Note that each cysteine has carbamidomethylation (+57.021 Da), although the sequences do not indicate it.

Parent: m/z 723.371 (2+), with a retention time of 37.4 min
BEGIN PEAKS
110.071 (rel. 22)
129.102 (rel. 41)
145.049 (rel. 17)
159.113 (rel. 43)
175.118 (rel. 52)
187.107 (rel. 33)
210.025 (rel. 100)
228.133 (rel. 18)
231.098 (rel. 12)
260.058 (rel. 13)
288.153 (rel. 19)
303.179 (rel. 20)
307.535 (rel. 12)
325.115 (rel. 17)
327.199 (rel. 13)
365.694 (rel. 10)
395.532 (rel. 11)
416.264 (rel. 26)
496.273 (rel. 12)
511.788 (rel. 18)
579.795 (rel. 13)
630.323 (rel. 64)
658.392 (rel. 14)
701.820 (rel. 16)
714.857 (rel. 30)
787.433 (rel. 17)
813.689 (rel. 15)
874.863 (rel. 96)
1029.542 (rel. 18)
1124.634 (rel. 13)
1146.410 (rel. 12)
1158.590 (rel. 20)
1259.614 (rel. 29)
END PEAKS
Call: SVTENQENKLQR
Match confidence: firm, 99%
Mods: none | Calculated monoisotopic mass: 1444.7270 Da | Observed mass: 1444.727 Da
Assignments: a2 159.113 | y1 175.118 | b2 187.107 | internal TE 231.098 | b3 288.153 | y2 303.179 | y3 416.264 | y9^2+ 579.795 | y10^2+ 630.323 | y5 658.392 | prec-17^2+ 714.857 | y6 787.433 | y8 1029.542 | y9 1158.590 | y10 1259.614

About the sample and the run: Species in the dataset: Homo sapiens and Mus musculus. Cleaved with trypsin. MS/MS acquired on Q Exactive.